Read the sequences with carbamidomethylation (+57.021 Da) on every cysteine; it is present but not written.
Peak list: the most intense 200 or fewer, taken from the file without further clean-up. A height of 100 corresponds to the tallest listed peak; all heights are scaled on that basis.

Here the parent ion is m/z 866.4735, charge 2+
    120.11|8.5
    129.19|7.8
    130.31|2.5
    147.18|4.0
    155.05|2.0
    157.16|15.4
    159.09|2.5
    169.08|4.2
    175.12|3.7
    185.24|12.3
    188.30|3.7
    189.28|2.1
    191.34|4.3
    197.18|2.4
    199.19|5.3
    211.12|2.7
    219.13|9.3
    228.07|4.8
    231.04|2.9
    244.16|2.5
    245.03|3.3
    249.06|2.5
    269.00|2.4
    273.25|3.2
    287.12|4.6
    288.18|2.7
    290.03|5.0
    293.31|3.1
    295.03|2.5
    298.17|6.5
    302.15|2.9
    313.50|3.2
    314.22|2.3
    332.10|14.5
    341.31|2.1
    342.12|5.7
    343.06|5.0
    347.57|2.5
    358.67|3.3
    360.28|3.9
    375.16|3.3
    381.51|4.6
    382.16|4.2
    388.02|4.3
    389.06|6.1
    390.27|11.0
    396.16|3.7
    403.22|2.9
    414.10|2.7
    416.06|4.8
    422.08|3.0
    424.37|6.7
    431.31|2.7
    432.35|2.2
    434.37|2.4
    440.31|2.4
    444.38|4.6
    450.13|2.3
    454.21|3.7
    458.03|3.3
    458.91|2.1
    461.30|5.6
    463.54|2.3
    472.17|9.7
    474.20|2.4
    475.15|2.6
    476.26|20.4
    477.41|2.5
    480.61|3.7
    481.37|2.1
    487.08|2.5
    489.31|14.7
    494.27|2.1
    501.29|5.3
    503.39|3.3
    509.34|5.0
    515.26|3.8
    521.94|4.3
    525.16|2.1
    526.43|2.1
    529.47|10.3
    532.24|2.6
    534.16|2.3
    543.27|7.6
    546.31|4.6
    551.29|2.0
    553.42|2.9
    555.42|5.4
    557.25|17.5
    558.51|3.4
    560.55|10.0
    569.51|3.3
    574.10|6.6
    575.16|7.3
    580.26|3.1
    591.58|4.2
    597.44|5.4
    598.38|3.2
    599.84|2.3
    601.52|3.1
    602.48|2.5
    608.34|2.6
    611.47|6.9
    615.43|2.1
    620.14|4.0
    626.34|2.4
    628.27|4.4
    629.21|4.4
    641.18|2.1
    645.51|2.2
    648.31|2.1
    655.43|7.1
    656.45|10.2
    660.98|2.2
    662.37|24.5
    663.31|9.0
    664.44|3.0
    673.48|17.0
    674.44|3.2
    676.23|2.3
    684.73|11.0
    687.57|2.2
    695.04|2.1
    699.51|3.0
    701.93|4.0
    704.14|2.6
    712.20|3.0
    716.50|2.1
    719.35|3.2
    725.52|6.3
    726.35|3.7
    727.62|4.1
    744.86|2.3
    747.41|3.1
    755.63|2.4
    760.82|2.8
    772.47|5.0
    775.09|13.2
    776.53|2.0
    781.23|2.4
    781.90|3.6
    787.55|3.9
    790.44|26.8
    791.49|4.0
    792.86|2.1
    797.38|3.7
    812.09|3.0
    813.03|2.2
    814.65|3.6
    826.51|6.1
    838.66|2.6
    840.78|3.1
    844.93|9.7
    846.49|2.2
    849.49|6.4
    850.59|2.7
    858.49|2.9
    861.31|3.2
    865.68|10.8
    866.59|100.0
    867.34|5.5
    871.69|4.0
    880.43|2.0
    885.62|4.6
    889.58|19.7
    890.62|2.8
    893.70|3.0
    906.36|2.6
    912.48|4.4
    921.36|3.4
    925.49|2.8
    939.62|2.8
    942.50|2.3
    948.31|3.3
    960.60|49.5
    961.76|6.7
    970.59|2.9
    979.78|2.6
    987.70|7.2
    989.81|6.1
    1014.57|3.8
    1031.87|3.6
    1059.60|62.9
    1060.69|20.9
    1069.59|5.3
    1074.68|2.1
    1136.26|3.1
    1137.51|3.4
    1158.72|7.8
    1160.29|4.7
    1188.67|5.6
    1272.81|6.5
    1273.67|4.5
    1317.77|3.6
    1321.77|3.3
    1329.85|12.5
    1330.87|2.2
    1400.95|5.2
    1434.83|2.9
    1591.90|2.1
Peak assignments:
| m/z | ion |
|---|---|
| 175.12 | y1 |
| 476.26 | y4 |
| 662.37 | y6 |
| 790.44 | y7 |
| 889.58 | y8 |
| 960.60 | y9 |
| 1059.60 | y10 |
| 1158.72 | y11 |
| 1272.81 | y12 |
| 1329.85 | y13 |
| 1400.95 | y14 |
| 185.24 | b2 |
| 403.22 | b4 |
| 673.48 | b7 |
| 314.22 | b3-H2O |
| 557.25 | b6-NH3 |
| 655.43 | b7-H2O |
| 826.51 | b9-NH3 |
| 157.16 | a2 or y1-H2O |
| 656.45 | b7-NH3 or y13-H2O(2+) |
| 120.11 | F immonium |
| 477.41 | y4+i |
| 663.31 | y6+i |
| 674.44 | b7+i |
| 791.49 | y7+i |
| 890.62 | y8+i |
| 961.76 | y9+i |
| 1060.69 | y10+i |
| 1273.67 | y12+i |
| 1330.87 | y13+i |
Sequence: AIFAGNVVAVQGESTIR
Certainty: almost certain
Modified residues: none; Monoisotopic mass: 1730.9315 Da; Explained intensity: 34%; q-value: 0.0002; Residues the ladder does not order: A1-I2, G12-E13, S14-I16

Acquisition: The origin of the sample is Methylorubrum extorquens PA1. Recorded for this sample: strain: PA1; material: bacterial cells. Protein cleavage by trypsin. Instrument: Orbitrap Fusion, HCD. Expect fragment mass errors of up to 0.5 m/z.